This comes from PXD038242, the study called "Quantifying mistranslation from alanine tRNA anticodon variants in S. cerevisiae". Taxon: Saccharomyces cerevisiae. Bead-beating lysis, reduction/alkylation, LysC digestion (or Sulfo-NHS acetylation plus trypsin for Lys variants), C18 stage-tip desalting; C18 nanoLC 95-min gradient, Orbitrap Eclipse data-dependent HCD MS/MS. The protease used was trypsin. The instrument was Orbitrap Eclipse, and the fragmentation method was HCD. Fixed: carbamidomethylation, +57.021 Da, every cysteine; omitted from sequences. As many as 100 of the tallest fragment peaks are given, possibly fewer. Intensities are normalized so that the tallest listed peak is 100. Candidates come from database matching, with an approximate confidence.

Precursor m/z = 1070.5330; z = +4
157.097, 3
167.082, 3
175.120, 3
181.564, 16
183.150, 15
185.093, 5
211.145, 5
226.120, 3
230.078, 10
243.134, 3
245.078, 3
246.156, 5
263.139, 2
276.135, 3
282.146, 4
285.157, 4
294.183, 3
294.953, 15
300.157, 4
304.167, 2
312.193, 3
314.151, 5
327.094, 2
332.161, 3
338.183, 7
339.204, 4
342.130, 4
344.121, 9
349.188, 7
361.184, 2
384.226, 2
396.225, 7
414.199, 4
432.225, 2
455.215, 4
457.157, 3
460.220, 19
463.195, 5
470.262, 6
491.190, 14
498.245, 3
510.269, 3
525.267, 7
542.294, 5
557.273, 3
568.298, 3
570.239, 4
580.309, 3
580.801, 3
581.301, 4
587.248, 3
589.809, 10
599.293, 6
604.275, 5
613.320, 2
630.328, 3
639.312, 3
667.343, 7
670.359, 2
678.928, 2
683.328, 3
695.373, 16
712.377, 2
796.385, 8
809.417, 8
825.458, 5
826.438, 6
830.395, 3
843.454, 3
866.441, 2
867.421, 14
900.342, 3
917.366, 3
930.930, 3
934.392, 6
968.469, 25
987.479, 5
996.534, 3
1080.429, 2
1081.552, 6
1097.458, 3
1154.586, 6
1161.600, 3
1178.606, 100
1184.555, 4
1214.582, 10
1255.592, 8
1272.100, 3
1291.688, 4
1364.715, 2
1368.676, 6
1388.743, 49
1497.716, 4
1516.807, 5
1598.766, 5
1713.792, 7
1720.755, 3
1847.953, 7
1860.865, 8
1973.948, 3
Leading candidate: DNNFLSNEYLDQK(ac)NPQK(ac)EK(ac)PSFQPLPLTAESLEYR
Chance of being right: 75%
Competing matches: something else, probability 25%
Explained peaks: 157.097 (internal PS-CO), 167.082 (internal PS-H2O), 175.120 (y1), 183.150 (internal PL-CO), 185.093 (internal PS), 211.145 (internal PL), 226.120 (internal PQ), 230.078 (b2), 243.134 (internal LE), 276.135 (internal FQ), 282.146 (y4-NH3^2+), 285.157 (internal K(ac)N), 294.183 (internal PLT-H2O), 300.157 (internal K(ac)E), 312.193 (internal PLT), 314.151 (internal PSF-H2O), 327.094 (b3-NH3), 332.161 (internal PSF), 338.183 (y2), 339.204 (internal QPL), 344.121 (b3), 396.225 (internal PQK(ac)), 414.199 (internal DQK(ac)), 460.220 (internal PSFQ), 463.195 (a4), 470.262 (internal K(ac)EK(ac)), 491.190 (b4), 510.269 (internal QK(ac)NP), 525.267 (internal PQK(ac)E), 557.273 (internal PSFQP), 580.309 (y4), 580.801 (y10-H2O^2+), 581.301 (y10-H2O^2+ 13C), 587.248 (b5-NH3), 589.809 (y10^2+), 604.275 (b5), 667.343 (y5), 670.359 (internal PSFQPL), 695.373 (internal PQK(ac)EK(ac)), 796.385 (y6), 867.421 (y7), 917.366 (b8-NH3), 934.392 (b8), 968.469 (y8), 1080.429 (b9-NH3), 1081.552 (y9), 1097.458 (b9), 1178.606 (y10), 1291.688 (y11), 1388.743 (y12), 1516.807 (y13), 1720.755 (b14-NH3), 1847.953 (y16)